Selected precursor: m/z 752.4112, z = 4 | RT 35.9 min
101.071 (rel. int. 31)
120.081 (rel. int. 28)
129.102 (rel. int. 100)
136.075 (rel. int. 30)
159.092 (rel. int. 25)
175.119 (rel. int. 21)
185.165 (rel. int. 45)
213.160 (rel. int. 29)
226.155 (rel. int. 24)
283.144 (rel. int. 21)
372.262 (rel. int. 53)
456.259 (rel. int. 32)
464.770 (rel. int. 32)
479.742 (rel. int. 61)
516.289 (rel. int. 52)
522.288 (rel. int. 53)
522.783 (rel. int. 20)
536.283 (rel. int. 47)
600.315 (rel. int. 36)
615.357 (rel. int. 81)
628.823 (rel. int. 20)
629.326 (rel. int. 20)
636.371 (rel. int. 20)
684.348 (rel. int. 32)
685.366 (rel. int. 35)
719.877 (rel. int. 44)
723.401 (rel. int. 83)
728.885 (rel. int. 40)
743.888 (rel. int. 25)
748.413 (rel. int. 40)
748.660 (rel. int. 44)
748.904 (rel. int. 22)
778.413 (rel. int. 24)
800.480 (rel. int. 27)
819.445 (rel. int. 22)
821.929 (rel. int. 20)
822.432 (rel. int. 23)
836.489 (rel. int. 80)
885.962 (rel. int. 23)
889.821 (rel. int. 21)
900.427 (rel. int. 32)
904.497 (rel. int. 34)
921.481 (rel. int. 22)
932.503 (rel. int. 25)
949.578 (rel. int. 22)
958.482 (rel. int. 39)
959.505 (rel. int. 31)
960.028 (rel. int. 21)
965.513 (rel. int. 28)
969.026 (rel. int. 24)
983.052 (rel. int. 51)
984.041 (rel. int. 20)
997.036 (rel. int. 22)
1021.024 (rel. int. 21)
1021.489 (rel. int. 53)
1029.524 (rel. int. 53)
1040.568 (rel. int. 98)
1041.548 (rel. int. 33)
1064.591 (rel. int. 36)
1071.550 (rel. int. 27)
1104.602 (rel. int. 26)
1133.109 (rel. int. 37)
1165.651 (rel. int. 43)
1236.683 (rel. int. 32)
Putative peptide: KMRDVAQEIQGLSVSQATDILSYTPKK
Confidence in the match: high, 90%
Competing matches: none in contention
Modifications: none; Chemical formula: C130H220N36O43S; Calculated mass: 3005.5856 Da; Mass error: +10.0 ppm; Backbone bonds with an ion: 16 of 26; Taxon: Akkermansia muciniphila; Measured neutral mass: 3005.616 Da
Identified fragments:
mz,ion
129.102,y1-H2O+
723.401,y6+
836.489,y7+
479.742,b8++
1029.524,b19++
372.262,y3+
536.283,b9++
719.877,b13-H2O++
1165.651,y10+
728.885,b13++
958.482,b8+
600.315,b10++
1064.591,y9+
685.366,b12++
904.497,y17++
684.348,b6-NH3+
1236.683,y11+
101.071,imm(Q)
959.505,y18-H2O++
136.075,imm(Y)
1071.550,b9+
778.413,b14++
226.155,PK internal
822.432,b15++ iso1
885.962,b16++
819.445,y15++
949.578,y8+
921.481,b17++
960.028,y18-NH3++
1021.024,b19-NH3++
636.371,y5+
821.929,b15++
629.326,b11++ iso1
628.823,b11++

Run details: The sample derives from Akkermansia muciniphila ATCC BAA-835. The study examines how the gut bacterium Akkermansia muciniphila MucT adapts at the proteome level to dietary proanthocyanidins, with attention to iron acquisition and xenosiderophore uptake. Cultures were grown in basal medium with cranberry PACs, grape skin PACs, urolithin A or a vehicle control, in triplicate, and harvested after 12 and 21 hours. Sample details: strain: MucT (ATCC BAA-835); material: cells; medium: basal medium; treatment: vehicle control; time: 21 h. The proteins had been digested by trypsin. Instrument: Orbitrap Exploris 480; fragmentation: HCD.